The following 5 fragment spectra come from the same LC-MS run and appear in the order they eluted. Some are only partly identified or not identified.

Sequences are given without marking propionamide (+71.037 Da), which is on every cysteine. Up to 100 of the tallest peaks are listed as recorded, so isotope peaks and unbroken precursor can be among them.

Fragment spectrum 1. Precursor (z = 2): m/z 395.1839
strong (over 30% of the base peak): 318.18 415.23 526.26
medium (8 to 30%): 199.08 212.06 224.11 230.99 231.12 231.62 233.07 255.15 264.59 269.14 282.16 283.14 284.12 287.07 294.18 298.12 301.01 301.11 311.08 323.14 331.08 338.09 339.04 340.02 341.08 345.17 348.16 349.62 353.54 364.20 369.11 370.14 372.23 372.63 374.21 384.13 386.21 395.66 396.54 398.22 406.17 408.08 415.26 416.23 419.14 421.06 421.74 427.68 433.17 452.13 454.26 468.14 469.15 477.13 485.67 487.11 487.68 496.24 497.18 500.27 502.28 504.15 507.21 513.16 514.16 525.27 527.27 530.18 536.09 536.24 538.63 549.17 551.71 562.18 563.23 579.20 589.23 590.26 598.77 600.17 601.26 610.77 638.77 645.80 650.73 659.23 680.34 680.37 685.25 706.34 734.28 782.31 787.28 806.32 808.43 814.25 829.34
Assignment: QPGTAAMGG
Confidence in the match: 25%
Precursor neutral mass: 788.353 Da
Annotation: b(3) at 283.14 | y(5) at 406.17 | b(6) at 526.26 | b(6) isotope at 527.27

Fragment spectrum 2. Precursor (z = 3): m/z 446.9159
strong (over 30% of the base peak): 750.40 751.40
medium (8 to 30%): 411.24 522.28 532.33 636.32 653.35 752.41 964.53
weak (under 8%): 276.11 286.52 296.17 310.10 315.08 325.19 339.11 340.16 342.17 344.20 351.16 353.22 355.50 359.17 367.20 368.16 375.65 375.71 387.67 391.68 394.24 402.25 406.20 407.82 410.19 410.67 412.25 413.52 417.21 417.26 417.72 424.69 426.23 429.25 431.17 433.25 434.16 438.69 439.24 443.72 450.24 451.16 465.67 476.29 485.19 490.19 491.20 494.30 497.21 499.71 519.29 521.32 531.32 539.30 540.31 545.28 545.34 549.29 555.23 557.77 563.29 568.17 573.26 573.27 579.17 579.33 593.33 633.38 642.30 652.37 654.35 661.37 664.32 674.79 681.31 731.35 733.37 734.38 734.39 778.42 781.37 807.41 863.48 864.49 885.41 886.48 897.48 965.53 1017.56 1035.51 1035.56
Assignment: VGFATLPNQVHR
Confidence in the match: 99%
Modifications: none
Precursor neutral mass: 1337.726 Da
Annotation: internal LPN at 325.19 | internal PNQ at 340.16 | internal NQV at 342.17 | y(6)-NH3^2 at 367.20 | y(6)^2 at 375.71 | y(3) at 411.24 | y(4)-NH3 at 522.28 | y(4) at 539.30 | y(4) isotope at 540.31 | y(5)-NH3 at 636.32 | y(5) at 653.35 | y(5) isotope at 654.35 | y(6)-NH3 at 733.37 | y(6)-NH3 isotope at 734.38 | y(6) at 750.40 | y(6) isotope at 751.40 | y(6) 2nd isotope at 752.41 | y(7) at 863.48 | y(7) isotope at 864.49 | y(8) at 964.53 | y(8) isotope at 965.53 | y(9)-H2O at 1017.56 | y(9) at 1035.56

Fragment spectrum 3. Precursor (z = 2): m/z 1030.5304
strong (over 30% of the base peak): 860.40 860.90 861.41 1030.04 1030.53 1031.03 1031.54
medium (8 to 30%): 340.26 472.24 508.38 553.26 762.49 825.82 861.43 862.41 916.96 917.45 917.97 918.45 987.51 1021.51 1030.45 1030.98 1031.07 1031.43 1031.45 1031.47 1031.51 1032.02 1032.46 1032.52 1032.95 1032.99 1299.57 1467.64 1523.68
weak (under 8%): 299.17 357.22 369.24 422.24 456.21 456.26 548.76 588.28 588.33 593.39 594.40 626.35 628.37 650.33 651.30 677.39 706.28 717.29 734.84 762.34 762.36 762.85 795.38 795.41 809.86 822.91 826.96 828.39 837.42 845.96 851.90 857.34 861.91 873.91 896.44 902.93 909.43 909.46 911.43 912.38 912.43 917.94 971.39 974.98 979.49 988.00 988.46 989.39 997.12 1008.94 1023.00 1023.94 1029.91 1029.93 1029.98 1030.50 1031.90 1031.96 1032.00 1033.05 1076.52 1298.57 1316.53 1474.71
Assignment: LILPVGPAGGNQM[+15.9949]LEQYDK with an M+1 precursor
Confidence in the match: 70%
Precursor neutral mass: 2059.046 Da (M+1 peak)
Annotation: b(3) at 340.26 | internal PVGPA at 422.24 | y(4) at 553.26 | b(6) at 593.39 | b(6) isotope at 594.40 | y(14)^2 at 762.34 | y(6) at 795.38 | y(16)-NH3^2 at 851.90 | y(16)^2 at 860.40 | y(16)^2 isotope at 860.90 | y(16)^2 2nd isotope at 861.41 | y(16)^2 3rd isotope at 861.91 | y(17)^2 at 916.96 | y(17)^2 isotope at 917.45 | prec-NH3^2 at 1021.51 | prec^2 at 1030.04 | prec^2 isotope at 1030.53 | prec^2 2nd isotope at 1031.03 | y(11) at 1298.57 | y(11) isotope at 1299.57 | y(14) at 1523.68

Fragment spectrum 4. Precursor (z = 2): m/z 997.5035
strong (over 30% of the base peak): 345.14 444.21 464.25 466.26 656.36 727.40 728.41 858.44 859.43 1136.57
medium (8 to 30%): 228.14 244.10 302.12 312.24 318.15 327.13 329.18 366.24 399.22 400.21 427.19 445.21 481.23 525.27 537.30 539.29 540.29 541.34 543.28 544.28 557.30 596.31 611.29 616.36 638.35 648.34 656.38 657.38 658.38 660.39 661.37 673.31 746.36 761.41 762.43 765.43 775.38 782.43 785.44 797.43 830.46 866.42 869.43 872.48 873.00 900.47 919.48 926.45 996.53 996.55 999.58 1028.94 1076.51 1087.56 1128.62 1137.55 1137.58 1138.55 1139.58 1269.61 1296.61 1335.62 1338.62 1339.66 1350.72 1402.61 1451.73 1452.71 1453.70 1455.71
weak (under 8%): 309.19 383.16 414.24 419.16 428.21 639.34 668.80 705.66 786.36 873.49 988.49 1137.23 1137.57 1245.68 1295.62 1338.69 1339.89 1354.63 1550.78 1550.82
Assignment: DTQVVLAMPYDTPVPGYK
Confidence in the match: 90%
Modifications: none
Organism: Homo sapiens
Precursor neutral mass: 1992.992 Da
Annotation: b(3)-H2O at 327.13 | internal TQV at 329.18 | b(3) at 345.14 | b(4) at 444.21 | b(4) isotope at 445.21 | y(4) at 464.25 | b(5)-H2O at 525.27 | b(5) at 543.28 | b(6)-H2O at 638.35 | b(6)-NH3 at 639.34 | b(6) at 656.36 | internal PYDTPV at 673.31 | b(7) at 727.40 | b(7) isotope at 728.41 | y(7) at 761.41 | b(8) at 858.44 | y(8)-NH3 at 859.43 | prec-H2O^2 at 988.49 | y(10) at 1136.57 | y(10) isotope at 1137.57 | y(12) at 1338.62 | y(13) at 1451.73 | y(14) at 1550.78

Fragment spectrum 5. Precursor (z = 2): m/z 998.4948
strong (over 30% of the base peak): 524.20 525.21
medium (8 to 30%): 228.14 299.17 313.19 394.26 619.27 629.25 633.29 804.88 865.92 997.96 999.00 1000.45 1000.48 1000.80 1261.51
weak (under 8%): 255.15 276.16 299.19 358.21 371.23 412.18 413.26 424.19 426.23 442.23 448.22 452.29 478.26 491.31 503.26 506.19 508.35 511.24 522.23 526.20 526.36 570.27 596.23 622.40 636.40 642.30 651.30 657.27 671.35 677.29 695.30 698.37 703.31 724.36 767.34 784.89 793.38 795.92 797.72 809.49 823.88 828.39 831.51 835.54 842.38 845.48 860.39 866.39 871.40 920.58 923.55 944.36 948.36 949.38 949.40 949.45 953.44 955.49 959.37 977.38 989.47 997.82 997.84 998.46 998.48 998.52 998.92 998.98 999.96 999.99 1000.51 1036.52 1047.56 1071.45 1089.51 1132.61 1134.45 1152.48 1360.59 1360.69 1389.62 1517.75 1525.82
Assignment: none found
Precursor neutral mass: 1994.975 Da

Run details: Sample source (organism): Homo sapiens. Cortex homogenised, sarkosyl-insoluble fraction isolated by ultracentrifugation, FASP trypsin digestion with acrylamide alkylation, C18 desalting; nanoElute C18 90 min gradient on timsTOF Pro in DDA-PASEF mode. Sample details: material: cerebral cortex; clinical group: Alzheimer disease; extract: sarkosyl-insoluble fraction. Proteolysis was carried out with trypsin. The mass spectrometer was timsTOF Pro.